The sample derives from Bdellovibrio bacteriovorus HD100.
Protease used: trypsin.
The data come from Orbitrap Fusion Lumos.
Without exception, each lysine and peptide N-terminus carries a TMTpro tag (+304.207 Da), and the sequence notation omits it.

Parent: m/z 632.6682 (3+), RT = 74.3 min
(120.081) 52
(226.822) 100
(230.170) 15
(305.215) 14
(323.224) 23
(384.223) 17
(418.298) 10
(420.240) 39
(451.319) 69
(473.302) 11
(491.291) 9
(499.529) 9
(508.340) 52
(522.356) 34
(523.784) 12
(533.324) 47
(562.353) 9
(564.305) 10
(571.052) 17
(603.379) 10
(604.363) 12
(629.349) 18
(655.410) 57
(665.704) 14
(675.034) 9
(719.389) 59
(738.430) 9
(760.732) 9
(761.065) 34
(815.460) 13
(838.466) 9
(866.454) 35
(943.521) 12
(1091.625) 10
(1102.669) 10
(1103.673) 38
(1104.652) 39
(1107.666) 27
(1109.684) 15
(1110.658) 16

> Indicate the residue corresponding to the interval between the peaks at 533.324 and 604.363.
The separation is 71.039, consistent with alanine (A) at residue mass 71.037.

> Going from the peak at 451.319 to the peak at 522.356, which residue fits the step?
The spacing of 71.037 matches alanine (A), whose residue mass is 71.037.

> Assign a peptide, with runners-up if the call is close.
DLADFYEDTAK
Confidence: secure, 99%

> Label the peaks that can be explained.
Imm-F (120.081); cleaved tag (305.215); b1 (420.240); y1 (451.319); y2 (522.356); b2 (533.324); b3 (604.363); b4 (719.389); y4 (738.430); a5 (838.466); b5 (866.454)